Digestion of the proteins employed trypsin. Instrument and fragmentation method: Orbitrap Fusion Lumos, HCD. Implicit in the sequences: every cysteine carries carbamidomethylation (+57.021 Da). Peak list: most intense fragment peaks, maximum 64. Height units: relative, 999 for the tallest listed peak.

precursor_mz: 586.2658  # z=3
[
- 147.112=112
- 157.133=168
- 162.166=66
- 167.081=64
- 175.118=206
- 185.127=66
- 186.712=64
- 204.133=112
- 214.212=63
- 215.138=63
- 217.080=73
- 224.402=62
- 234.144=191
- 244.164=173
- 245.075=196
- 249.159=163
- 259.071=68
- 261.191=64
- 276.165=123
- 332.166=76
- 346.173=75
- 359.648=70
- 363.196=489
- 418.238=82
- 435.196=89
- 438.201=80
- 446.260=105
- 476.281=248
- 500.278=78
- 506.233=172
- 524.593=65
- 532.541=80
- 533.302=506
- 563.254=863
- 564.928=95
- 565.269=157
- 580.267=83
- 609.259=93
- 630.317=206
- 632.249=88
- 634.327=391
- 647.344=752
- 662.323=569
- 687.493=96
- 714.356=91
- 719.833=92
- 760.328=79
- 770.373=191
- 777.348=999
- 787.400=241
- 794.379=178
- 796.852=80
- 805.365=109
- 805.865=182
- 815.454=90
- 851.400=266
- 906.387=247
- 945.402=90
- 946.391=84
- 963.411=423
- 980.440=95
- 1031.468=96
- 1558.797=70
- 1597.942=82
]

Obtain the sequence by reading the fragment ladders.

Precursor at m/z 586.2658 and 3+, hence neutral mass 1755.776 Da.

y ions in order from the C-terminus, measured from water plus a proton (19.018):
y1 175.118: +156.100 = R
y2 276.165: +101.047 = T
y3 363.196: +87.031 = S
y4 476.281: +113.085 = L/I
y5 533.302: +57.021 = G
y6 647.344: +114.042 = N
y7 794.379: +147.035 = M(+15.99)
y8 851.400: +57.021 = G
y9 980.440: +129.040 = E
Gap from the last y ion to MH+: 776.34 = a gap that this step does not resolve

b series (read from the N-terminus; start 1.007, a proton):
b? 435.196: +434.189 = a gap that this step does not resolve
b? 506.233: +71.037 = A
b? 563.254: +57.021 = G
b? 662.323: +99.069 = V
b? 777.348: +115.025 = D
b? 906.387: +129.039 = E
b? 963.411: +57.024 = G

So far the sequence reads [434.189]AGVDEGM[Oxidation]NGLSTR, with masses in place of the unread parts. L = Leu or Ile.

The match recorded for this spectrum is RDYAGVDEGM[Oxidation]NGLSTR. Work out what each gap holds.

RDY weighs 434.191, for the gap of 434.189.
Whole peptide: calculated 1755.785 Da, measured 1755.776.

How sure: 99%
Fragment annotation:
777.348: b7
563.254: b5
647.344: y6
662.323: b6
533.302: y5
363.196: y3
963.411: b9
634.327: a6
851.400: y8
476.281: y4
906.387: b8
787.400: y8-CH4SO
630.317: y6-NH3
175.118: y1
245.075: DE internal
794.379: y7
506.233: b4
276.165: y2
1031.468: y10-CH4SO
980.440: y9
945.402: b9-H2O
435.196: b3
632.249: b12-H2O 2+
946.391: b9-NH3
580.267: prec-H2O 3+
760.328: b7-NH3
346.173: y3-NH3
217.080: DE-CO internal